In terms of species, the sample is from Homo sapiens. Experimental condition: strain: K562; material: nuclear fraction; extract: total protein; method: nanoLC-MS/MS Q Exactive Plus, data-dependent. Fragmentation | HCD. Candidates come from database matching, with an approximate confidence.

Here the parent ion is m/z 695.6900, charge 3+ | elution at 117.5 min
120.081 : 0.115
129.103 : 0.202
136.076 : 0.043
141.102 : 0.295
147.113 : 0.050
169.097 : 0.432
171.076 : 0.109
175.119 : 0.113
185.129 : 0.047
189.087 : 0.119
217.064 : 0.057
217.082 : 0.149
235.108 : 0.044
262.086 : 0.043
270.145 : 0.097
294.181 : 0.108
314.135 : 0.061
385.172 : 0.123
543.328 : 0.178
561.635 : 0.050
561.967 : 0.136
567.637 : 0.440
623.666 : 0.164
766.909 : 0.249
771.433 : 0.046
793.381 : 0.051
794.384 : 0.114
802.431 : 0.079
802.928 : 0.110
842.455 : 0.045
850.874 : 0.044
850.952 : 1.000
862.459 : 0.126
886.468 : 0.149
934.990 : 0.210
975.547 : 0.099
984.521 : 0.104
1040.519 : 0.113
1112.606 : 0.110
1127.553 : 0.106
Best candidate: TDPAPATTFAHLDATTVLSR [90%]
Modified residues: none; Molecular formula: C91H145N25O31; Monoisotopic mass: 2084.0538 Da; Precursor mass error: -2.7 ppm; Cleavages seen: 9 of 19; Protein's organism: Homo sapiens; Neutral mass: 2084.048 Da
Labelled peaks:
120.081 : 0.115 [immonium F]
129.103 : 0.202 [unknown]
136.076 : 0.043 [unknown]
141.102 : 0.295 [internal PA-CO]
147.113 : 0.050 [unknown]
169.097 : 0.432 [internal PA]
171.076 : 0.109 [unknown]
175.119 : 0.113 [y1]
185.129 : 0.047 [unknown]
189.087 : 0.119 [a2]
217.064 : 0.057 [unknown]
217.082 : 0.149 [b2]
235.108 : 0.044 [unknown]
262.086 : 0.043 [unknown]
270.145 : 0.097 [internal PAT]
294.181 : 0.108 [unknown]
314.135 : 0.061 [b3]
385.172 : 0.123 [b4]
543.328 : 0.178 [unknown]
561.635 : 0.050 [unknown]
561.967 : 0.136 [unknown]
567.637 : 0.440 [unknown]
623.666 : 0.164 [y18+++]
766.909 : 0.249 [y14++]
771.433 : 0.046 [unknown]
793.381 : 0.051 [unknown]
794.384 : 0.114 [unknown]
802.431 : 0.079 [y15++]
802.928 : 0.110 [y15++ 13C]
842.455 : 0.045 [unknown]
850.874 : 0.044 [unknown]
850.952 : 1.000 [y16++]
862.459 : 0.126 [y8]
886.468 : 0.149 [y17++]
934.990 : 0.210 [y18++]
975.547 : 0.099 [y9]
984.521 : 0.104 [unknown]
1040.519 : 0.113 [unknown]
1112.606 : 0.110 [y10]
1127.553 : 0.106 [unknown]